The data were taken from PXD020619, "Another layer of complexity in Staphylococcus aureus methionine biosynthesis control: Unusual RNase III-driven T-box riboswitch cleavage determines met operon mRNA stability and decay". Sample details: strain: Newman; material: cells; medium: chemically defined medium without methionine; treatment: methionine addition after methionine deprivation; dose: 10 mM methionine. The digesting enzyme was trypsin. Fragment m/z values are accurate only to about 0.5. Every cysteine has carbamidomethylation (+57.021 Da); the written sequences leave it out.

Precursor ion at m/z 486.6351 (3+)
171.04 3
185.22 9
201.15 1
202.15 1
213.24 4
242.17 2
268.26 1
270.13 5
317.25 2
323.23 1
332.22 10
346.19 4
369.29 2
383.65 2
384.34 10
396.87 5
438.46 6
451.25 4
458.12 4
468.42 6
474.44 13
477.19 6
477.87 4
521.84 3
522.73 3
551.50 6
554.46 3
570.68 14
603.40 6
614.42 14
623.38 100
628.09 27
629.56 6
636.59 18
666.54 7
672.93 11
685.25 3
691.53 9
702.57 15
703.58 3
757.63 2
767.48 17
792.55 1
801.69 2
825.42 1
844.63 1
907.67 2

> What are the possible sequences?
LVGK(+8)DAVTDIAVLK(+8) (prob. 99%)

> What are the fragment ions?
a2 185.22, b2 213.24, y2 268.26, b3 270.13, y7^2+ 384.34, b8^2+ 396.87, y4 438.46, y5 551.50, y12-H2O^2+ 614.42, y12^2+ 623.38, y6 666.54, y13^2+ 672.93, b7 691.53, y7 767.48, b8 792.55, b9 907.67

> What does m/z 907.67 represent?
Assignment for m/z 907.67: b9, i.e. the first 9 residues (LVGKDAVTD), charge 1+.